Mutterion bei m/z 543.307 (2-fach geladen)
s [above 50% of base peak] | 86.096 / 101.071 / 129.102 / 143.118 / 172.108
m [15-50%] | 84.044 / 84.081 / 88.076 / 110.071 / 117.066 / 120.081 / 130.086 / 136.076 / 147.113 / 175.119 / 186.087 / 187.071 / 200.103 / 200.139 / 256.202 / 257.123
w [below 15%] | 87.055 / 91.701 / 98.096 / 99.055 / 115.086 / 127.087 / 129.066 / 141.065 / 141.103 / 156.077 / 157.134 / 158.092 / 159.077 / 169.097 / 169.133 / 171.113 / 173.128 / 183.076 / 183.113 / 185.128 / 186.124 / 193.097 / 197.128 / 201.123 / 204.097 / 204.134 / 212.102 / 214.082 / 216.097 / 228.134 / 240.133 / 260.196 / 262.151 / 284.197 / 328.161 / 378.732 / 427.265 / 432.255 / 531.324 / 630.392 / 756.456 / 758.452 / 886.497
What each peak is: {"101.071": "a1", "172.108": "a2", "200.103": "b2", "175.119": "y1", "84.044": "imm(Q-NH3)", "257.123": "b3", "531.324": "y5", "630.392": "y6", "129.066": "b1", "432.255": "y4", "158.092": "y1-NH3", "262.151": "y2", "758.452": "y7", "328.161": "b4"}
Peptide: [+57.0215]-AAGAQVVAVSR
ID confidence: fairly high
Modified residues: carbamidomethylation on the N-terminus
Elemental formula: C45H80N16O15
Calculated mass: 1084.5989 Da
Explained intensity: 33%
Bond coverage: 9 of 10
Measured neutral mass: 1084.599 Da

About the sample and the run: The proteins had been digested by trypsin. Dissociation method: HCD.